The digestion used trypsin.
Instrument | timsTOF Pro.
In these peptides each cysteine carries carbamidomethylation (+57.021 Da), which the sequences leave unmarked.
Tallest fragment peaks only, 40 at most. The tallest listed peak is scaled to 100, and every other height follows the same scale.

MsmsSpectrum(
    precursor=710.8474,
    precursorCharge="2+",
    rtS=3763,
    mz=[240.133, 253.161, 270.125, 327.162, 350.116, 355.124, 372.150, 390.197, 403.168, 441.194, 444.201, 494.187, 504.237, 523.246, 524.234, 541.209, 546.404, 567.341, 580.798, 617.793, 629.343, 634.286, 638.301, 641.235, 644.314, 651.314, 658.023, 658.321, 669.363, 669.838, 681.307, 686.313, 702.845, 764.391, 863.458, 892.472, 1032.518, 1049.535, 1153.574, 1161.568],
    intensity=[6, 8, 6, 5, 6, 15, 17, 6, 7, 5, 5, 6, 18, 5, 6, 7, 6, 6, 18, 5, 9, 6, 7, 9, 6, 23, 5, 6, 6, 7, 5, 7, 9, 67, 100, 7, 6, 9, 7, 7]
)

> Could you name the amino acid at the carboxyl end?
Lysine, written K.

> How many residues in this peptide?
11 residues in total.

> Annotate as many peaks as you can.
863.458 -> y7; 764.391 -> y6; 651.314 -> y5; 504.237 -> y4; 372.150 -> b3; 355.124 -> b3-NH3; 1049.535 -> y8; 1032.518 -> y8-NH3; 390.197 -> y3; 634.286 -> y5-NH3

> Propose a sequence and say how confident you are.
DQQWVIFNDQK
Confidence: 99%
Not ruled out: none